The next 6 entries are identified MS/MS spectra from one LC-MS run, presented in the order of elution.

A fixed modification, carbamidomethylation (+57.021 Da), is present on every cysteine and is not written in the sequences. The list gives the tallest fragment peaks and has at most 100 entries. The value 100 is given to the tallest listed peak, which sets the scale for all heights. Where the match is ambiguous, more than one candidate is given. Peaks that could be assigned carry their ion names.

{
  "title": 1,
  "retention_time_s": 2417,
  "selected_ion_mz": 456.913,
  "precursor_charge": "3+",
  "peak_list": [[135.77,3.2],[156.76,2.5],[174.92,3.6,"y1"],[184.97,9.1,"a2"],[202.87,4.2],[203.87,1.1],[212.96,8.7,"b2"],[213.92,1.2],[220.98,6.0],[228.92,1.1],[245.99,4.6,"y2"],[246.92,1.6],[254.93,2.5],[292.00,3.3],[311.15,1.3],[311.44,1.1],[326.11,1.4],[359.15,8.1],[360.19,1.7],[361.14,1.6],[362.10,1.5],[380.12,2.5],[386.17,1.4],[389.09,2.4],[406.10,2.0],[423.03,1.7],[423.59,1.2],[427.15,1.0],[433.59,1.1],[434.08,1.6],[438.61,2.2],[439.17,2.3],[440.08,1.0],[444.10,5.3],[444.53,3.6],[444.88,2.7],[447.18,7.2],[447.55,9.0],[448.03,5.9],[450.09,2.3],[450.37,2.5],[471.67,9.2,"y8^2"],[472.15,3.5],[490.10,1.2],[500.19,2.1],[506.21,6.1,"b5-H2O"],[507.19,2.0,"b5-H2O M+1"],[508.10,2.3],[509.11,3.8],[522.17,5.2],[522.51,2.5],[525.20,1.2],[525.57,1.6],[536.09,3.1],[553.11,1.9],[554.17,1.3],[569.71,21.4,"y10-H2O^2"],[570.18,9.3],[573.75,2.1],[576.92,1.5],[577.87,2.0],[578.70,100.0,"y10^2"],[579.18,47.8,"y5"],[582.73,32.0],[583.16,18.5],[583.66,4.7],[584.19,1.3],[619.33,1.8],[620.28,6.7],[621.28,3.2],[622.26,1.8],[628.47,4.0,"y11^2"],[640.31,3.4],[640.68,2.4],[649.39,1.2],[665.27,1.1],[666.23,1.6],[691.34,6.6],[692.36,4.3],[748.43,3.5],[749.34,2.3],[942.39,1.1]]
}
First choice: LVLTPHEGEFAR (confidence 0.99)

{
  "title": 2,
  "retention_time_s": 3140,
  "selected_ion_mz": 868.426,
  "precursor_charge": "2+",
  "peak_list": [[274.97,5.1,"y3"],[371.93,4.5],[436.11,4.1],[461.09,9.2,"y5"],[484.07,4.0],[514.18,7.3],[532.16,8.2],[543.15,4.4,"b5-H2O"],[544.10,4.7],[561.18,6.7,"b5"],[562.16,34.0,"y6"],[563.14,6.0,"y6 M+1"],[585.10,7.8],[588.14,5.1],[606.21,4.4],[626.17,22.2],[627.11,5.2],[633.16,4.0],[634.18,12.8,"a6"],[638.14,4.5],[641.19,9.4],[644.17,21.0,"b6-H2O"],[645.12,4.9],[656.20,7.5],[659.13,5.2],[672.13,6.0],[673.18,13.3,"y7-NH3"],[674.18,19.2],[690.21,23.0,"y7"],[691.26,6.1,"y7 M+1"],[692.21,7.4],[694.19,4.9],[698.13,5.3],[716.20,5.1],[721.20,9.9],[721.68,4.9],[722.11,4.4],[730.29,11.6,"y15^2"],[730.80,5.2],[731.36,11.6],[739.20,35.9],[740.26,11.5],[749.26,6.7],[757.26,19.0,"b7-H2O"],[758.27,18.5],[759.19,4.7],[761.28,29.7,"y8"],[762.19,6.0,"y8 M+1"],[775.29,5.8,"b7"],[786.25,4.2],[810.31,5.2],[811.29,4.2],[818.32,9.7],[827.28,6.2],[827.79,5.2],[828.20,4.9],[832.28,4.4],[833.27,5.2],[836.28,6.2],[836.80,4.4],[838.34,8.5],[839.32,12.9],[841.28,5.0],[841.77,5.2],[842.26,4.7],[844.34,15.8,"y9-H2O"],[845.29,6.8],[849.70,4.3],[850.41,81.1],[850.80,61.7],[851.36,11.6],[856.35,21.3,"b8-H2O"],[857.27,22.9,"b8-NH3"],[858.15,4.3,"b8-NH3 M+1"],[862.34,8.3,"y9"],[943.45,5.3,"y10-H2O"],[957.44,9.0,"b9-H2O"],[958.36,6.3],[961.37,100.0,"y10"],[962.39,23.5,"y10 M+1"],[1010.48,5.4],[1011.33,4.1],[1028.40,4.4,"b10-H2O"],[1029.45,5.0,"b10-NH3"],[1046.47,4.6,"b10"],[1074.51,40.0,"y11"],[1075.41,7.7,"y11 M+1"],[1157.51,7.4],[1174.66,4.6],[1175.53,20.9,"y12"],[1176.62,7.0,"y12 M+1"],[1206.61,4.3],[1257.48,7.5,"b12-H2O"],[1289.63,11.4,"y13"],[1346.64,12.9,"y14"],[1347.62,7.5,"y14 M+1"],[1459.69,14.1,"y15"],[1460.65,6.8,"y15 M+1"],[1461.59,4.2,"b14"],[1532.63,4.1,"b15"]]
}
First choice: EM[Oxidation]LGNTLVTAQTGEAGK (confidence 0.99)

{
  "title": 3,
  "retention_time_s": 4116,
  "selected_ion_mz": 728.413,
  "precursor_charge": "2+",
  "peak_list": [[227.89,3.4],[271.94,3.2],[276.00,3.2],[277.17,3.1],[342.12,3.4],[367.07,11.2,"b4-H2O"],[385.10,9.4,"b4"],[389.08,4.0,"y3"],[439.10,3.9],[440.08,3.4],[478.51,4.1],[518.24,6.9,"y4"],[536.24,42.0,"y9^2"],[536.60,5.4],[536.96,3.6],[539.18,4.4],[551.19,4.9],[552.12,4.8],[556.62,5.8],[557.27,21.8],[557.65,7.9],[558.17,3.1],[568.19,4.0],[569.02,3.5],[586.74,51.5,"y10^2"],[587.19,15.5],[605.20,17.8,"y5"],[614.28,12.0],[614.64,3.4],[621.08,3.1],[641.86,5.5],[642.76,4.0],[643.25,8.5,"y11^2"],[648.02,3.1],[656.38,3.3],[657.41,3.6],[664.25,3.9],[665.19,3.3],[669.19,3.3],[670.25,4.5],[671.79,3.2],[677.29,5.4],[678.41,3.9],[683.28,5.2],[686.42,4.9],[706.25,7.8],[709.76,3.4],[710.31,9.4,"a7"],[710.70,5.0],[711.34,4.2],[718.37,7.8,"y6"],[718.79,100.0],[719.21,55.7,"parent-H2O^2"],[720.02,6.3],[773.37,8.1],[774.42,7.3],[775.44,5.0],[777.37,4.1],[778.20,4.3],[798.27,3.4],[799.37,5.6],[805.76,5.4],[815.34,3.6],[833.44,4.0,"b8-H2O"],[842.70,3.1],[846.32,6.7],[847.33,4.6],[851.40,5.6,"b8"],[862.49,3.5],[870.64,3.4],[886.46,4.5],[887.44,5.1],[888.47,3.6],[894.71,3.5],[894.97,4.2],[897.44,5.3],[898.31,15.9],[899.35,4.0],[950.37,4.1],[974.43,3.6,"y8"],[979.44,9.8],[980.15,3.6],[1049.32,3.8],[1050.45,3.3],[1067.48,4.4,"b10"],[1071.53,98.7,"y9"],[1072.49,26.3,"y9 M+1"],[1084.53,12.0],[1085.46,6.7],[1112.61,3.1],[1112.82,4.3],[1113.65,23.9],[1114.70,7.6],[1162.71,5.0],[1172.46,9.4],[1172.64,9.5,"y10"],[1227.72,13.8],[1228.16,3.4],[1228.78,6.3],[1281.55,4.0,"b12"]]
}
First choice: LGITPQQISETIR (confidence 0.99)

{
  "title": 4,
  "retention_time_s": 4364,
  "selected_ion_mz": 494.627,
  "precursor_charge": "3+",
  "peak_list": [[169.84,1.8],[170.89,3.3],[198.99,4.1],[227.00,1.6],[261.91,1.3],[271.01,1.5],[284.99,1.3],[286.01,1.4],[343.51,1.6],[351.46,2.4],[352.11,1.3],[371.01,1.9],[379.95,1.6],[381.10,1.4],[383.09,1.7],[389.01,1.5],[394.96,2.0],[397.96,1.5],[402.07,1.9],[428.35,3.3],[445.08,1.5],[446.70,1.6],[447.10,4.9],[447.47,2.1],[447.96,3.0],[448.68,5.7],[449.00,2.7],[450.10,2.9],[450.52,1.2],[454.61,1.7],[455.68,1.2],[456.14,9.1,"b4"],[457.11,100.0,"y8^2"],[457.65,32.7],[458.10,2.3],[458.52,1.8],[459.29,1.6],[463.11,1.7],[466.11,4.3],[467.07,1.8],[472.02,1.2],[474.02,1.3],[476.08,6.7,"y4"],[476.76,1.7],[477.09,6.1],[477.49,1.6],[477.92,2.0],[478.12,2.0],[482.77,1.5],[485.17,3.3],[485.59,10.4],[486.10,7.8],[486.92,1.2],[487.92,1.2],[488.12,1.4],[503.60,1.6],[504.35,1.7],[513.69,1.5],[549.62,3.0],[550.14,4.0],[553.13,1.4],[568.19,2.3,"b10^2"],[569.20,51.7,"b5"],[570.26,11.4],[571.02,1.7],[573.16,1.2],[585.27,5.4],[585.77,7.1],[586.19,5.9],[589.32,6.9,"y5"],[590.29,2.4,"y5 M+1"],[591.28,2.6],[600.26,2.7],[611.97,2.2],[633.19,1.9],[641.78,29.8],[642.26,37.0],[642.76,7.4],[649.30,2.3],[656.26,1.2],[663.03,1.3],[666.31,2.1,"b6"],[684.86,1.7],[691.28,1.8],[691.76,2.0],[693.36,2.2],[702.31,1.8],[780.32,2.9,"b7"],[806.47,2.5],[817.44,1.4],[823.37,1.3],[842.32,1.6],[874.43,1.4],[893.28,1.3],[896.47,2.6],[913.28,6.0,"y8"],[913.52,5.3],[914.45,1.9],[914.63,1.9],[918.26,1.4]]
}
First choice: RADLIPNLIETVK (confidence 0.99)

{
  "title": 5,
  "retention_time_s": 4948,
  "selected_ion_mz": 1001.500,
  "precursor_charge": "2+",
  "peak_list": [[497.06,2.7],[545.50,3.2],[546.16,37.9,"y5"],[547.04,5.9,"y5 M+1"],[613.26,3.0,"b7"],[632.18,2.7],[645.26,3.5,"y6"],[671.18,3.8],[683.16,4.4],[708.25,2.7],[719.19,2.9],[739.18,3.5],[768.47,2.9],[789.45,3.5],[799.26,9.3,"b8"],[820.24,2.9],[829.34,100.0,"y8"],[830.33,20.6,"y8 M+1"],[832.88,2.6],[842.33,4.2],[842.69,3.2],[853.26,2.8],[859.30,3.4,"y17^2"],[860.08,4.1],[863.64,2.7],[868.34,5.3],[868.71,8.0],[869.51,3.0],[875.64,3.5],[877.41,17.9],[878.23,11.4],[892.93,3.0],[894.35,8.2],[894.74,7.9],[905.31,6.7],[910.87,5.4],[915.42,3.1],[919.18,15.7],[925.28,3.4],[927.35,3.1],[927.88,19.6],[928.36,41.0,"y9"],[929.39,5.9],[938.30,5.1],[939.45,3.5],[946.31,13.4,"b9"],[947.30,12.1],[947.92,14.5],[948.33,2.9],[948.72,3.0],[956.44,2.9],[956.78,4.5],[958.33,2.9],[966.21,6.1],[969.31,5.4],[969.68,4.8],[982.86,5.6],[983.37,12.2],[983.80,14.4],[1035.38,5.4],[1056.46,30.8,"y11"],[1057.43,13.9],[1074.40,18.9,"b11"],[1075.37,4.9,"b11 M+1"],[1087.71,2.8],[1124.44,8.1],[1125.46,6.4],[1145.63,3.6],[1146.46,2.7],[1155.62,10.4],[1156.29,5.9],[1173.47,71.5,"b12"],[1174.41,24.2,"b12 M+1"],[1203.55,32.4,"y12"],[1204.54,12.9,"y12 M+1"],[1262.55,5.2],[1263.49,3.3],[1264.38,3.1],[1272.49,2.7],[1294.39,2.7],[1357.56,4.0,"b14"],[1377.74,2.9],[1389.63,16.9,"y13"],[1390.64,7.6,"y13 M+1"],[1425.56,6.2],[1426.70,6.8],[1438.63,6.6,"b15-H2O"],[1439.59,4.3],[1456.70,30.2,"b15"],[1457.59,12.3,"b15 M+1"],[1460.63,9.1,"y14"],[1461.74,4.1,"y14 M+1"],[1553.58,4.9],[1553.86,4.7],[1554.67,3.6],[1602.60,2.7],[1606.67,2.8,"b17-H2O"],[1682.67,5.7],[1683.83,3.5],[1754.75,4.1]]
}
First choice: VQGDAAAWFGAVPSVPAACK (confidence 0.99)

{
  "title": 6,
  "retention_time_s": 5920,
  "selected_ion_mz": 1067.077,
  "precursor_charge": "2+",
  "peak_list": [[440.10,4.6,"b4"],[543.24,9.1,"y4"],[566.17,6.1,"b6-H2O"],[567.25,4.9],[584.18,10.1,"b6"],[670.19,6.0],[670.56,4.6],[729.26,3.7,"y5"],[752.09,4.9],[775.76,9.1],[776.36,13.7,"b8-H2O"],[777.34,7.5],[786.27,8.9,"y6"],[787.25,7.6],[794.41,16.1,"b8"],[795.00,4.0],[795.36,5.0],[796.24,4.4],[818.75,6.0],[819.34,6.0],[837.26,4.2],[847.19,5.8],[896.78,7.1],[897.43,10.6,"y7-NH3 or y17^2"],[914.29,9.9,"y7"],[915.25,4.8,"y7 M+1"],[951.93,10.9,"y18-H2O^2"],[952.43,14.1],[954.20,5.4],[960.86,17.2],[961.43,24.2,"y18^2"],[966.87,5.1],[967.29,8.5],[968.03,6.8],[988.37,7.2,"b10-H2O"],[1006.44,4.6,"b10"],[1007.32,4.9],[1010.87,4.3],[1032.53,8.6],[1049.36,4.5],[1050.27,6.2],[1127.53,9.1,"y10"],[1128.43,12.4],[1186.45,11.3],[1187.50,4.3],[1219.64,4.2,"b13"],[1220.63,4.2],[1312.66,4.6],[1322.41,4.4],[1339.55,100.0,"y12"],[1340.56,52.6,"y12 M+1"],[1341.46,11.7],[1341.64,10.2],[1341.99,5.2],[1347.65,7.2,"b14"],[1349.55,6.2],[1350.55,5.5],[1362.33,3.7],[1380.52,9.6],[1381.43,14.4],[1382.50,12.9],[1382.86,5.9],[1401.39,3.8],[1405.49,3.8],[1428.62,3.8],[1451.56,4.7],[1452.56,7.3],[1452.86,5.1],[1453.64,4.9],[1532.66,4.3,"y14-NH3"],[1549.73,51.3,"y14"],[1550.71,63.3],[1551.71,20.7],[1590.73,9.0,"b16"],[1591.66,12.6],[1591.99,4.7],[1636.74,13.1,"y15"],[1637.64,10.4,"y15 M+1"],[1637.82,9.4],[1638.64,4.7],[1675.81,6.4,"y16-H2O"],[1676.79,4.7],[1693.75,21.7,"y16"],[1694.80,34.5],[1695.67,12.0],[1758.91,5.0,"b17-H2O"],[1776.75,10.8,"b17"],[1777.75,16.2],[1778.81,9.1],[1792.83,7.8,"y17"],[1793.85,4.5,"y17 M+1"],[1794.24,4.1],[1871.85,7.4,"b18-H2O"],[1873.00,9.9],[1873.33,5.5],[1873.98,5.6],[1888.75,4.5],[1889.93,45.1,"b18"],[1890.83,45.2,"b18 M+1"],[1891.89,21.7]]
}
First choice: IVQVGSPLPDGGVQGWWIPK (confidence 0.99)

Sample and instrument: The sample was sourced from Rhizobium cf. leguminosarum. The study examines how Rhizobium leguminosarum metabolises sulfoquinovose by comparing whole-cell proteomes of cultures grown with and without sulfoquinovose. Five biological replicates per growth condition were analysed by label-free quantification. Whole-cell lysates in SDS buffer, acetone precipitation, urea/thiourea resuspension, TCEP reduction, chloroacetamide alkylation, overnight trypsin digestion, C18 StageTip cleanup; label-free DDA on LTQ Orbitrap Elite. The proteins had been digested by trypsin. The measurements used LTQ Orbitrap Elite as the mass spectrometer and CID for fragmentation. Fragment tolerance: 0.5 m/z.